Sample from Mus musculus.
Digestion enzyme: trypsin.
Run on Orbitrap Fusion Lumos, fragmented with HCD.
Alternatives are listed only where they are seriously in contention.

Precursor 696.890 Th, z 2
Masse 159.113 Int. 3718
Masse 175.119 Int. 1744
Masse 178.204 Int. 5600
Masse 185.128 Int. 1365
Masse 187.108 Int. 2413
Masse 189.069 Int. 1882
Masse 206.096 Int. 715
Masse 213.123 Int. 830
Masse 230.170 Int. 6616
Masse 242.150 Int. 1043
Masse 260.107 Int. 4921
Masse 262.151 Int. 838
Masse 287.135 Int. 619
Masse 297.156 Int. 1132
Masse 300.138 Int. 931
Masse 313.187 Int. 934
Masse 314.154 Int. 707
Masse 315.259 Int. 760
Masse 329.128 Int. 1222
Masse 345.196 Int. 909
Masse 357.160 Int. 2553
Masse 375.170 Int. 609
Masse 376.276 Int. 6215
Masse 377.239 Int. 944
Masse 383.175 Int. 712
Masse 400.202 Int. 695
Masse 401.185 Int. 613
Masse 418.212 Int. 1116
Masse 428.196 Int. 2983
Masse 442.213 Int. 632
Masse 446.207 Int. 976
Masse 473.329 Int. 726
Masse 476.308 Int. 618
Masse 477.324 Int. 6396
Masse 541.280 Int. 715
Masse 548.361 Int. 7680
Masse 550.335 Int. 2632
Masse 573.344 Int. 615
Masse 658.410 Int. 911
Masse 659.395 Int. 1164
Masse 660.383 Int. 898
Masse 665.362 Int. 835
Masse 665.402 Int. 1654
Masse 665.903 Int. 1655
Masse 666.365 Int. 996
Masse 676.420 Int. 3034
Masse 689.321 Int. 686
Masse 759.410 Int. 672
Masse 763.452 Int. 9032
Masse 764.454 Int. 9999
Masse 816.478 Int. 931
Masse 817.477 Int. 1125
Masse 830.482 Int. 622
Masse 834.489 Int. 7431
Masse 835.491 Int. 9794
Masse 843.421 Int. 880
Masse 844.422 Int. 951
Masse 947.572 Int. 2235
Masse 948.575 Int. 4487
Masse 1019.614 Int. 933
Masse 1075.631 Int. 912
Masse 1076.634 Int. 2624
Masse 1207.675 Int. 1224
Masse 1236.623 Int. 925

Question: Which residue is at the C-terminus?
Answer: It is lysine (K).

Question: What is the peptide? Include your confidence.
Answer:
* SVMGALASQATK[TMT6plex] (confidence 0.99)

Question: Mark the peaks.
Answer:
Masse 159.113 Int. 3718 [a2]
Masse 175.119 Int. 1744 [none]
Masse 178.204 Int. 5600 [none]
Masse 185.128 Int. 1365 [internal AL]
Masse 187.108 Int. 2413 [b2]
Masse 189.069 Int. 1882 [internal MG]
Masse 206.096 Int. 715 [none]
Masse 213.123 Int. 830 [none]
Masse 230.170 Int. 6616 [cleaved tag]
Masse 242.150 Int. 1043 [internal GAL]
Masse 260.107 Int. 4921 [internal MGA]
Masse 262.151 Int. 838 [none]
Masse 287.135 Int. 619 [internal ASQ]
Masse 297.156 Int. 1132 [none]
Masse 300.138 Int. 931 [b3-H2O]
Masse 313.187 Int. 934 [internal GALA]
Masse 314.154 Int. 707 [none]
Masse 315.259 Int. 760 [none]
Masse 329.128 Int. 1222 [none]
Masse 345.196 Int. 909 [none]
Masse 357.160 Int. 2553 [b4-H2O]
Masse 375.170 Int. 609 [b4]
Masse 376.276 Int. 6215 [y1]
Masse 377.239 Int. 944 [none]
Masse 383.175 Int. 712 [none]
Masse 400.202 Int. 695 [none]
Masse 401.185 Int. 613 [none]
Masse 418.212 Int. 1116 [a5]
Masse 428.196 Int. 2983 [b5-H2O]
Masse 442.213 Int. 632 [none]
Masse 446.207 Int. 976 [b5]
Masse 473.329 Int. 726 [none]
Masse 476.308 Int. 618 [none]
Masse 477.324 Int. 6396 [y2]
Masse 541.280 Int. 715 [b6-H2O]
Masse 548.361 Int. 7680 [y3]
Masse 550.335 Int. 2632 [none]
Masse 573.344 Int. 615 [none]
Masse 658.410 Int. 911 [y4-H2O]
Masse 659.395 Int. 1164 [y4-NH3]
Masse 660.383 Int. 898 [none]
Masse 665.362 Int. 835 [none]
Masse 665.402 Int. 1654 [none]
Masse 665.903 Int. 1655 [none]
Masse 666.365 Int. 996 [none]
Masse 676.420 Int. 3034 [y4]
Masse 689.321 Int. 686 [none]
Masse 759.410 Int. 672 [none]
Masse 763.452 Int. 9032 [y5]
Masse 764.454 Int. 9999 [none]
Masse 816.478 Int. 931 [y6-H2O]
Masse 817.477 Int. 1125 [none]
Masse 830.482 Int. 622 [none]
Masse 834.489 Int. 7431 [y6]
Masse 835.491 Int. 9794 [none]
Masse 843.421 Int. 880 [none]
Masse 844.422 Int. 951 [none]
Masse 947.572 Int. 2235 [y7]
Masse 948.575 Int. 4487 [none]
Masse 1019.614 Int. 933 [none]
Masse 1075.631 Int. 912 [y9]
Masse 1076.634 Int. 2624 [none]
Masse 1207.675 Int. 1224 [none]
Masse 1236.623 Int. 925 [none]

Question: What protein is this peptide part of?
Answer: 26S proteasome non-ATPase regulatory subunit 4 (Psmd4, O35226), residues 353 to 364.

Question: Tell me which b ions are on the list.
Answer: b2, b4 and b5.

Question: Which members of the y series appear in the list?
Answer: y1, y2, y3, y4, y5, y6, y7 and y9.